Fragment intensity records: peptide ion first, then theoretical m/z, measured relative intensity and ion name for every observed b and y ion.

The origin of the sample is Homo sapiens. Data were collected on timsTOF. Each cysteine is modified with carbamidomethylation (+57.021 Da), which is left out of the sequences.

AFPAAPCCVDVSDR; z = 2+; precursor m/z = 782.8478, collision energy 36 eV
> 387.2027,100 b4
> 458.2398,57 b5
> 850.3723,65 y7
> 1089.4492,89 b10
> 1107.4558,47 y9
> 1178.4929,61 y10
> 1249.5300,24 y11

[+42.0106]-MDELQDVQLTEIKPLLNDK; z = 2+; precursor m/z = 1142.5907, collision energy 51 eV
> 376.1827,55 y3
> 418.1279,91 b3
> 489.2667,66 y4
> 531.2119,75 b4
> 659.2705,71 b5
> 699.4036,80 y6
> 774.2974,78 b6
> 827.4985,76 y7
> 873.3658,100 b7
> 940.5826,93 y8
> 1170.6729,38 y10
> 1283.7570,43 y11
> 1411.8156,48 y12

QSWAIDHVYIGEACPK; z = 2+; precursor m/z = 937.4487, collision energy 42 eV
> 661.2974,13 y6
> 701.3253,18 b6
> 937.4448,98 y8
> 937.4526,100 b8
> 1213.6000,29 b10
> 1399.6641,25 b12

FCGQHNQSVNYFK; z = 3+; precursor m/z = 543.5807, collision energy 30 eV
> 294.1812,49 y2
> 308.1064,53 b2
> 436.6770,87 b7++
> 457.2445,45 y3
> 480.1931,71 b8++
> 493.1864,14 b4
> 568.7778,76 y9++
> 571.2875,27 y4
> 586.7487,72 b10++
> 630.2453,81 b5
> 632.8071,80 y10++
> 661.3178,62 y11++
> 668.2804,55 b11++
> 670.3559,45 y5
> 741.3331,62 y12++
> 741.8146,100 b12++
> 744.2882,45 b6
> 757.3879,40 y6
> 872.3468,29 b7
> 885.4465,53 y7
> 999.4894,23 y8
> 1136.5483,39 y9
> 1172.4901,31 b10

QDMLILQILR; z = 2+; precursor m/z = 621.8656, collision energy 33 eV
> 244.0928,15 b2
> 288.2030,14 y2
> 375.1333,29 b3
> 401.2871,21 y3
> 488.2173,14 b4
> 529.3456,42 y4
> 601.3014,13 b5
> 642.4297,100 y5
> 714.3855,6 b6
> 755.5138,24 y6
> 868.5978,6 y7
> 999.6383,13 y8
> 1114.6653,15 y9

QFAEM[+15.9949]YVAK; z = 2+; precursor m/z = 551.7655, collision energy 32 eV
> 218.1499,23 y2
> 317.2183,43 y3
> 347.1714,41 b3
> 480.2816,44 y4
> 623.2494,31 b5
> 627.3171,37 y5
> 756.3597,40 y6
> 786.3127,27 b6
> 827.3968,100 y7
> 956.4182,31 b8
> 974.4652,11 y8

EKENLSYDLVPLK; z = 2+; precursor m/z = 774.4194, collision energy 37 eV
> 357.2496,100 y3
> 387.1874,10 b3
> 456.3181,29 y4
> 501.2303,54 b4
> 569.4021,23 y5
> 614.3144,28 b5
> 684.4291,11 y6
> 701.3464,11 b6
> 847.4924,15 y7
> 934.5244,19 y8
> 1047.6085,18 y9
> 1092.5208,15 b9
> 1161.6514,11 y10
> 1191.5892,9 b10
> 1290.6940,16 y11